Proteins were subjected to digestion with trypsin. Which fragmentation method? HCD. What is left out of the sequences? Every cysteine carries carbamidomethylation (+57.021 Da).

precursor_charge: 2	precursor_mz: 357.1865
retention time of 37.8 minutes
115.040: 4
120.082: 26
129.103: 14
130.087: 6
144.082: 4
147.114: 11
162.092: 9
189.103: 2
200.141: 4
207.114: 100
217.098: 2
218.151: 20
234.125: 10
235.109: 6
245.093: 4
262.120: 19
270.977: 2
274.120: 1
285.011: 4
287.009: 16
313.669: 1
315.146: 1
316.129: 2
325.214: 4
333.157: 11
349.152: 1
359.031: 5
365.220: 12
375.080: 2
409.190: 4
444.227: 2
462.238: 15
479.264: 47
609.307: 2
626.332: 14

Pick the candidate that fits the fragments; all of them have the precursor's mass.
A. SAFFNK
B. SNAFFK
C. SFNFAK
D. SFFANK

The answer is C.

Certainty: almost certain, 99%
What each peak is:
120.082  imm. F
129.103  y1-H2O+
130.087  y1-NH3+
147.114  y1+
200.141  y2-H2O+
207.114  a2+
217.098  b2-H2O+
218.151  y2+
234.125  internal FN-CO
235.109  b2+
262.120  internal FN
313.669  y5++
333.157  internal NFA
349.152  b3+
365.220  y3+
409.190  internal FNF
462.238  y4-NH3+
479.264  y4+
609.307  y5-NH3+
626.332  y5+